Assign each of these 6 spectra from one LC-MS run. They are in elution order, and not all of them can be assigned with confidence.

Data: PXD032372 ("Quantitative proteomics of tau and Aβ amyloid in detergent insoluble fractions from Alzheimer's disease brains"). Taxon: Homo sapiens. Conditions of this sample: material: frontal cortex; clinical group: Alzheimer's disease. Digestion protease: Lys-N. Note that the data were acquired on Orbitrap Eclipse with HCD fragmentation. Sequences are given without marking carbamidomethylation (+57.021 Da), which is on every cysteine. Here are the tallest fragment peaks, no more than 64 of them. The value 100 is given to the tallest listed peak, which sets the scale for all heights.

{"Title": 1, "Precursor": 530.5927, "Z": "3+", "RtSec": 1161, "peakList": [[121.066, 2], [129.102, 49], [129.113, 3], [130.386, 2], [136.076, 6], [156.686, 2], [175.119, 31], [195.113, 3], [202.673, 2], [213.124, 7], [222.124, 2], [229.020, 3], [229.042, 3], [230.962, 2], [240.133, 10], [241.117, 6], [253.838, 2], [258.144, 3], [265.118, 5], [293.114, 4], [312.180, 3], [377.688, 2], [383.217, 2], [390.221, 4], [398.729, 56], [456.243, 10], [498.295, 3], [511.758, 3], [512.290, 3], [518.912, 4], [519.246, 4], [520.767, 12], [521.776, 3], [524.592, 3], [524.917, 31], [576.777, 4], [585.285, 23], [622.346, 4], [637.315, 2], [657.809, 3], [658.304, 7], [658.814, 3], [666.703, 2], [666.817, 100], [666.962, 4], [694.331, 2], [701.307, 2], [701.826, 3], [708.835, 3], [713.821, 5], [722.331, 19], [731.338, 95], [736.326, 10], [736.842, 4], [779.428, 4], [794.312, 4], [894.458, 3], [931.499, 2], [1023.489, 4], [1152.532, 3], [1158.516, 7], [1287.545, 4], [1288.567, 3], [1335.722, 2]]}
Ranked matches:
  KEYEEDGARSIHR (strong, 85%)
  KEYEEDGSRAIHR (very weak, 15%)
Fragment matches (top candidate): 175.119: y1, 312.180: y2, 512.290: y4, 398.729: y7^2, 456.243: y8^2, 520.767: y9^2, 585.285: y10^2, 666.817: y11^2, 731.338: y12^2, 258.144: b2, 794.312: b6, 779.428: y7-NH3, 390.221: y7-NH3^2, 894.458: y8-NH3, 1023.489: y9-NH3, 511.758: y9-H2O^2, 1152.532: y10-NH3, 576.777: y10-NH3^2, 657.809: y11-H2O^2, 658.304: y11-NH3^2, 722.331: y12-H2O^2, 240.133: b2-H2O, 241.117: b2-NH3, 524.592: p-H2O^3, 524.917: p-NH3^3, 265.118: int(EY-CO), 293.114: int(EY), 129.113: R immonium, 136.076: Y immonium

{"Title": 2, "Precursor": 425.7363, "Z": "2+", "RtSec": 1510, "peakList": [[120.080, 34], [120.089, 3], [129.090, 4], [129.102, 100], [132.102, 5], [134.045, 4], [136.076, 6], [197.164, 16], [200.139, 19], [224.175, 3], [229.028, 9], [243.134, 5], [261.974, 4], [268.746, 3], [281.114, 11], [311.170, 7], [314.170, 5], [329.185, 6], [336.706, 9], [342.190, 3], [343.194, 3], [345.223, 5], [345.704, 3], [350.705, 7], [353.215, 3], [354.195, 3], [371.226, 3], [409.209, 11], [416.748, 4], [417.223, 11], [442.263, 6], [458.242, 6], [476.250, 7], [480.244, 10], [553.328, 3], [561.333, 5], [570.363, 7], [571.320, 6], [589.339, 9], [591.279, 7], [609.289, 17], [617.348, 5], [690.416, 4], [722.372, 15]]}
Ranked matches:
  KIEAKFD (very strong, 99%)
Fragment matches: 134.045: y1, 281.114: y2, 409.209: y3, 480.244: y4, 609.289: y5, 722.372: y6, 371.226: b3, 442.263: b4, 570.363: b5, 591.279: y5-H2O, 224.175: b2-H2O, 353.215: b3-H2O, 553.328: b5-NH3, 350.705: b6-NH3^2, 417.223: p-NH3^2, 314.170: int(IEA), 476.250: int(EAKF), 120.080: F immonium

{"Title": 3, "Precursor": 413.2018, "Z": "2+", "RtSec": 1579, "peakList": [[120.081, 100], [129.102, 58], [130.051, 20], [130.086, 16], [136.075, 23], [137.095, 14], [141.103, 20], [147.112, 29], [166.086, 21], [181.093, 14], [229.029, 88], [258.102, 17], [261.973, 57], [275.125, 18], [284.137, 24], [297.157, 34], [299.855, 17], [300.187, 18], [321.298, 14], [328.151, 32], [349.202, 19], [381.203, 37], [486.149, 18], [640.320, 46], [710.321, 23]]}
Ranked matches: unassigned

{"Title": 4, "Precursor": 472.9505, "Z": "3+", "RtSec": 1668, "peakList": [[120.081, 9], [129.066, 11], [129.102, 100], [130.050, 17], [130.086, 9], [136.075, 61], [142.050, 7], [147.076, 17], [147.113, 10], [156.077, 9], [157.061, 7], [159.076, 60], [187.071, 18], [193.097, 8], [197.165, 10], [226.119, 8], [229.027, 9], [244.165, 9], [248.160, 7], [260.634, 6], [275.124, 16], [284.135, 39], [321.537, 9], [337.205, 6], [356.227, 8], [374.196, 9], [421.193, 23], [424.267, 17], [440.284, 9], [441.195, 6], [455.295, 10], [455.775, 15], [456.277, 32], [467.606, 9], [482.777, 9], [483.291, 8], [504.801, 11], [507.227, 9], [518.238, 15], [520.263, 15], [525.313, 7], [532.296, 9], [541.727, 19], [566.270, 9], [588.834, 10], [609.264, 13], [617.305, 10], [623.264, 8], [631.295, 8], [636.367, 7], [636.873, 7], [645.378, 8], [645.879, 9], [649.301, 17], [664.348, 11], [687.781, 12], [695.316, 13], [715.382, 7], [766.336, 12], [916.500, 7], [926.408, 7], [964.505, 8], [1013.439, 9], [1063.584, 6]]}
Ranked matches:
  KLLVGNKSDLTTK (weak, 60%)
Fragment matches: 147.113: y1, 248.160: y2, 664.348: y6, 129.102: y1-H2O, 130.086: y1-NH3, 636.367: y12-NH3^2, 636.873: y12-NH3^2 M+1

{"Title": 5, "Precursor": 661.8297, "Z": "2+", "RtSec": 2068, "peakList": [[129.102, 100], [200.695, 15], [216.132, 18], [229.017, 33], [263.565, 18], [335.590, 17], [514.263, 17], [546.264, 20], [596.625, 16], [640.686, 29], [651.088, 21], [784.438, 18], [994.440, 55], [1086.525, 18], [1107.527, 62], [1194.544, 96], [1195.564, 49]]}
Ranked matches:
  KSLGCDRPINY (very strong, 98%)
Fragment matches: 994.440: y8, 1107.527: y9, 1194.544: y10, 216.132: b2, 546.264: b5, 514.263: b9^2

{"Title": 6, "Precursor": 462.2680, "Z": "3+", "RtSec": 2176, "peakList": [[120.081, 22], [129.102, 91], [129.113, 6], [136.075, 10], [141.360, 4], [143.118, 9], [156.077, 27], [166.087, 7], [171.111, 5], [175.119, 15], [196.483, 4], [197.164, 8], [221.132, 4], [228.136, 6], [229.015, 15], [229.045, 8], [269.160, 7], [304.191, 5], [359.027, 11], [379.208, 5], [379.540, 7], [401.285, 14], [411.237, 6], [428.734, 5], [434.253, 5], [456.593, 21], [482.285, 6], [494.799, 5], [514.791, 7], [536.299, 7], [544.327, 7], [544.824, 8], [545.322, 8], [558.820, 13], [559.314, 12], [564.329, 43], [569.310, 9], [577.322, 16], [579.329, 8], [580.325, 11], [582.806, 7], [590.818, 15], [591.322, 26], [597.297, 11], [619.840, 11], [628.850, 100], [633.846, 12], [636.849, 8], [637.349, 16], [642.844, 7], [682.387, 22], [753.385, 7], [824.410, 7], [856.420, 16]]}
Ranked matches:
  KEVLRENDLLR (very strong, 98%)
Fragment matches: 175.119: y1, 401.285: y3, 514.791: y8^2, 564.329: y9^2, 628.850: y10^2, 619.840: y10-H2O^2, 456.593: p-NH3^3, 129.113: R immonium